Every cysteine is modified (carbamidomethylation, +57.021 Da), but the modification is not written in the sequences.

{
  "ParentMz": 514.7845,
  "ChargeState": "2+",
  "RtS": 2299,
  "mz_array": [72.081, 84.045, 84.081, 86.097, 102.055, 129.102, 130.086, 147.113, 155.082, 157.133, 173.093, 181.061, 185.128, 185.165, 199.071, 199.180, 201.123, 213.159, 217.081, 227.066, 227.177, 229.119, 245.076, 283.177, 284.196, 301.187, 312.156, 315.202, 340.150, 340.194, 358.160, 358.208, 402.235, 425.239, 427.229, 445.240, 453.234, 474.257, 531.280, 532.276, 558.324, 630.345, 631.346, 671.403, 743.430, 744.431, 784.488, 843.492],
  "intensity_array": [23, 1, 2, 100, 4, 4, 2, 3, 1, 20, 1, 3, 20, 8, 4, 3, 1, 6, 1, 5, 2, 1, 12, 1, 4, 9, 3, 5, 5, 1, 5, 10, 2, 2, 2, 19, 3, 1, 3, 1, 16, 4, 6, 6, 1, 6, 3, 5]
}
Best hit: EDLLISGPGK 0.99
Modified residues: none; Molecular formula: C45H77N11O16; Calculated monoisotopic mass: 1027.5550 Da; Precursor error: -0.5 ppm; Explained intensity: 63%; Bond coverage: 7 of 9; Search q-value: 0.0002; Protein match: NADH-quinone oxidoreductase subunit I (nuoI, P0AFD8); Protein positions: 135-144; Organism: Escherichia coli
Interpreted peaks: y_1+ +K (147.113), y_3+ +PG (301.187), y_4+ +G (358.208), y_5+ +S (445.240), y_6+ +I (558.324), y_7+ +L (671.403), y_8+ +L (784.488), b_2+ +ED (245.076), b_3+ +L (358.160), y_1-H2O+ (129.102), y_1-NH3+ (130.086), y_3-H2O+ (283.177), y_5-H2O+ (427.229), b_2-H2O+ (227.066), b_3-H2O+ (340.150), b_4-H2O+ (453.234), a_1+ (102.055), a_2+ (217.081), GP internal (155.082), LL-CO internal (199.180), IS internal (201.123), LL internal (227.177), DL internal (229.119), immonium E-H2O (84.045), immonium K-NH3 (84.081), immonium L/I (86.097)
Probably co-isolated: ALVIVESPAK, 2+, precursor 513.81. Ions: b_2+ (185.128), b_3+ (284.196), y_3+ (315.202), y_4+ (402.235), y_5+ (531.280), y_6+ (630.345), y_7+ (743.430)

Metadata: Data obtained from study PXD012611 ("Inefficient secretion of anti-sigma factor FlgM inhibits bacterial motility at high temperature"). Sampled organism(s): Escherichia coli. The sample: run type: fraction series; material: cells; pool: peptides of all growth temperatures (37°C and 42°C); extract: high pH reversed-phase peptide fraction. Digestion: trypsin. The peptides were measured on Q Exactive.